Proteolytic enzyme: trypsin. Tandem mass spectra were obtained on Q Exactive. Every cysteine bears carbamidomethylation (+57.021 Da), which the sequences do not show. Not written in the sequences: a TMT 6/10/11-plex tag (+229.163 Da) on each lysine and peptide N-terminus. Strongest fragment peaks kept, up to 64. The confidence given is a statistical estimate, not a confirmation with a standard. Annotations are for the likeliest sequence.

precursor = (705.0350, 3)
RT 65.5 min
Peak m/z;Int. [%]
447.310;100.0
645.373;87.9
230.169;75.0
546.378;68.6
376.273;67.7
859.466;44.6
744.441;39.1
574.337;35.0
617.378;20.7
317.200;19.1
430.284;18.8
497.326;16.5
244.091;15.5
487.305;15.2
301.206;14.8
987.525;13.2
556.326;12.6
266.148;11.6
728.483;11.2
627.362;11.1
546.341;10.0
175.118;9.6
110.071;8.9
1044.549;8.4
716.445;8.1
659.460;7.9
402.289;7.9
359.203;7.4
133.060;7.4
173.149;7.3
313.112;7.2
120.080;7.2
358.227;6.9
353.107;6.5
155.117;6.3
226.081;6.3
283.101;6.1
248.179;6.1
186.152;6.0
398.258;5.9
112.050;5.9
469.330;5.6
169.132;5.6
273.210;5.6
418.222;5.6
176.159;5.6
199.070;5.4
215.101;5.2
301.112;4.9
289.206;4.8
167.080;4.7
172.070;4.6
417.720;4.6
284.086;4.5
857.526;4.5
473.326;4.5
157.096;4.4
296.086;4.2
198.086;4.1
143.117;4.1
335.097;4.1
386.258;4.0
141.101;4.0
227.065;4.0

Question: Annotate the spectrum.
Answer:
376.273  y1
447.310  y2
546.378  y3
659.460  y4
317.200  b1
430.284  b2
487.305  b3
574.337  b4
645.373  b5
744.441  b6
859.466  b7
987.525  b8
1044.549  b9
728.483  y5-H3PO4
857.526  y6-H3PO4
556.326  b4-H2O
627.362  b5-H2O
289.206  a1
402.289  a2
546.341  a4
617.378  a5
716.445  a6
172.070  internal GN
215.101  internal VD
244.091  internal DQ
301.112  internal DQG
230.169  intact tag

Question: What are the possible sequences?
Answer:
1) SIGSAVDQGNES[+79.9663]IVAK | 99%

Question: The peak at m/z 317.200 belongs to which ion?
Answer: m/z 317.200 corresponds to b1, i.e. the first residue (S), charge 1+.

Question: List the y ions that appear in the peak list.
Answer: y1, y2, y3 and y4.

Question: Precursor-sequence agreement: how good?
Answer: The mass error is -1.8 ppm, as the calculated m/z is 705.0363.

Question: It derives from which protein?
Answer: Rac GTPase-activating protein 1 (RACGAP1, Q9H0H5), residues 203 to 218.